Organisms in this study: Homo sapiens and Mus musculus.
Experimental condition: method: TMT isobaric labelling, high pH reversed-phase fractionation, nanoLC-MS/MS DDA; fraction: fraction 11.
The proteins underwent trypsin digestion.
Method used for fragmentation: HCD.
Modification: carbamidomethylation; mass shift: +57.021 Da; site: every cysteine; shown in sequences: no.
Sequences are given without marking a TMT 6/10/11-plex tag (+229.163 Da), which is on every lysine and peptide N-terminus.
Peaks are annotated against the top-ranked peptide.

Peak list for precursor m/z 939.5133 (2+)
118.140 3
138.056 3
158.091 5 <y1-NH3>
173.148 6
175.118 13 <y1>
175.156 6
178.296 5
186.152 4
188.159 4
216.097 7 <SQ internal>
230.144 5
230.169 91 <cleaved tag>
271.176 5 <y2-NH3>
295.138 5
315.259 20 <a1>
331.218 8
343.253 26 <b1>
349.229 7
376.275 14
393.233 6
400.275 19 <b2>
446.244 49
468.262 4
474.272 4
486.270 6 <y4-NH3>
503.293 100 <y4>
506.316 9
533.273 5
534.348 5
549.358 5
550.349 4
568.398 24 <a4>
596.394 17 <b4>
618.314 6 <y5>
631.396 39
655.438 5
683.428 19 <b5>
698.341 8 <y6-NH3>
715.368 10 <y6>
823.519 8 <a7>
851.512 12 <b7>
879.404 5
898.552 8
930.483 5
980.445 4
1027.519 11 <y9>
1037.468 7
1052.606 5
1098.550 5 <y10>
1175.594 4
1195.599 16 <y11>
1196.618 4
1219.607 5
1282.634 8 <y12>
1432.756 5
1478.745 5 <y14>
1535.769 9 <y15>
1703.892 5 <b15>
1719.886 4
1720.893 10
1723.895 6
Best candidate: LGPVSPAPSQPN(deam)SQIR, firm, 98%
Mods: deamidation on N12
Molecular formula: C79[13C]4H137N22[15N]O26
Intensity explained: 62%
Backbone bonds with an ion: 10 of 15
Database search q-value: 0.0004
Source protein: Death-inducer obliterator 1 (Dido1, Q8C9B9)
Protein's organism: Mus musculus
Stretches of unproven order: P3-V4, P8-Q10, S13-I15